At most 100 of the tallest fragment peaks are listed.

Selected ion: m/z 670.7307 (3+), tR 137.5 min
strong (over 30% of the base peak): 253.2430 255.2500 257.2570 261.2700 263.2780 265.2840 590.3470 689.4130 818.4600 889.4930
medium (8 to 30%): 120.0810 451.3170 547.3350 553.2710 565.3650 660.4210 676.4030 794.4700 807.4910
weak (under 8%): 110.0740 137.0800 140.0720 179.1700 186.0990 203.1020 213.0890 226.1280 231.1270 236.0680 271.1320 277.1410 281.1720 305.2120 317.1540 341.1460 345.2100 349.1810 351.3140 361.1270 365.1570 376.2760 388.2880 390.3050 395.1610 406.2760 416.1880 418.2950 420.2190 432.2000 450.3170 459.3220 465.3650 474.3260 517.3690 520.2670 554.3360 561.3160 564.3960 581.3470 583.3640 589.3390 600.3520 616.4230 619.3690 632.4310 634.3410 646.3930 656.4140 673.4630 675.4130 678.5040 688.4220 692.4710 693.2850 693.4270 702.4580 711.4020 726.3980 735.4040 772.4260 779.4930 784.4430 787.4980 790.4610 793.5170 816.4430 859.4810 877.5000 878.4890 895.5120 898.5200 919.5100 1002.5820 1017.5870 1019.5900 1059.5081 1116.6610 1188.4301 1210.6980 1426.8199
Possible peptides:
1. [+304.2071]-VADVEALLTTQNK[+304.2071] (prob. 99%)
Modified residues: a TMTpro tag on the N-terminus and a TMTpro tag on K13
Elemental formula: C76[13C]14H154N18[15N]4O28
Share of listed intensity explained: 23%
Bond coverage: 10 of 12
Precursor neutral mass: 2009.170 Da
Residues the ladder does not order: V1-D3
Matched peaks:
451.3170: y1
565.3650: y2
693.4270: y3
794.4700: y4
895.5120: y5
590.3470: b3
689.4130: b4
818.4600: b5
889.4930: b6
1002.5820: b7
675.4130: y3-H2O
676.4030: y3-NH3
877.5000: y5-H2O
878.4890: y5-NH3
790.4610: a5
305.2120: intact tag

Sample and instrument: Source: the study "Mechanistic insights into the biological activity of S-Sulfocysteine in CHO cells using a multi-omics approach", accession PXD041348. Biological source: Cricetulus griseus. Experimental condition: run type: fraction series; strain: CHO-K1 GS; material: cells; extract: tryptic peptides, high pH reversed-phase fraction; fraction: fraction 3. Peptides were produced with trypsin as the protease. The instrument in this experiment was timsTOF Pro.